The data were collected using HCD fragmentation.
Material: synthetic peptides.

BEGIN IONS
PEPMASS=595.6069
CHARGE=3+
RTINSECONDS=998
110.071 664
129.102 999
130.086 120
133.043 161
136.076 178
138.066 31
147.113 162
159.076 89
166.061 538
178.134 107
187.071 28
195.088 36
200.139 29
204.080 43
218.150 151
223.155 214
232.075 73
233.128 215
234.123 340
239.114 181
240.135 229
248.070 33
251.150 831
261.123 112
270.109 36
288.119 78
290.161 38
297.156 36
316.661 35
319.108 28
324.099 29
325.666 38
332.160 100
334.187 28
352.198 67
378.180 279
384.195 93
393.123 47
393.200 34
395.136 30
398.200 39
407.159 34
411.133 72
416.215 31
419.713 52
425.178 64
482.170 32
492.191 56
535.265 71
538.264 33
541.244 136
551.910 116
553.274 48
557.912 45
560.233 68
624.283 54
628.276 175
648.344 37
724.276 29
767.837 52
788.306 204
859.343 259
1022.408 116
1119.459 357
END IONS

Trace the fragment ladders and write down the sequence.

In neutral form, the 3+ precursor at m/z 595.6069 has a mass of 1783.799 Da.

y ladder, read from the C-terminal end, beginning with water plus a proton (19.018):
y1 147.113: +128.095 = K
y2 218.150: +71.037 = A
y3 378.180: +160.030 = C(+57.02)
y4 541.244: +163.064 = Y
y5 628.276: +87.032 = S
y6 788.306: +160.030 = C(+57.02)
y7 859.343: +71.037 = A
y8 1022.408: +163.065 = Y
y9 1119.459: +97.051 = P
Subtract the last y ion from the whole peptide (MH+): 665.35 = unidentified residues

Here is the b series, read from the N-terminus and starting from a proton (1.007):
b2 251.150: +250.143 = a gap that fits H + L/I (order open)
b3 352.198: +101.048 = T
b(n) 538.264: +186.066 = a gap that fits W, or A + D, or E + G (order open)

Given the precursor mass, the b ion at 538.264 and the y ion at 1119.459 break bonds that are 128.09 apart: K

Together the steps give [250.143]T[186.066]KPYAC[Carbamidomethyl]SYC[Carbamidomethyl]AK, with each open stretch written as its mass.

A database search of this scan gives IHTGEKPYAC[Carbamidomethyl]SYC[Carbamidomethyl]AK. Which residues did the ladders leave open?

Gap 250.143 -> IH (250.143)
Gap 186.066 -> GE (186.064)
Calculated mass 1783.802 Da; observed 1783.799 Da.

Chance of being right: 99%
Labelled peaks: 147.11 is y1+; 218.15 is y2+; 378.18 is y3+; 541.24 is y4+; 628.28 is y5+; 788.31 is y6+; 859.34 is y7+; 1022.41 is y8+; 1119.46 is y9+; 560.23 is y9++; 624.28 is y10++; 767.84 is y13++; 557.91 is y14+++; 251.15 is b2+; 352.20 is b3+; 538.26 is b5+; 129.10 is y1-H2O+; 130.09 is y1-NH3+; 200.14 is y2-H2O+; 334.19 is b3-H2O+; 648.34 is b6-H2O+; 223.16 is a2+; 159.08 is int. TG; 187.07 is int. GE; 204.08 is int. AC[Carbamidomethyl]-CO; 232.08 is int. AC[Carbamidomethyl]; 233.13 is int. PY-CO; 239.11 is int. HT; 248.07 is int. C[Carbamidomethyl]S; 261.12 is int. PY; 270.11 is int. TGE-H2O; 288.12 is int. TGE; 319.11 is int. AC[Carbamidomethyl]S; 324.10 is int. YC[Carbamidomethyl]; 332.16 is int. PYA; 393.12 is int. C[Carbamidomethyl]SY-H2O; 395.14 is int. YAC[Carbamidomethyl]; 411.13 is int. C[Carbamidomethyl]SY; 416.22 is int. TGEK; 425.18 is int. HTGE; 482.17 is int. YAC[Carbamidomethyl]S; 492.19 is int. PYAC[Carbamidomethyl]; 110.07 is immonium H; 133.04 is immonium C(cam); 136.08 is immonium Y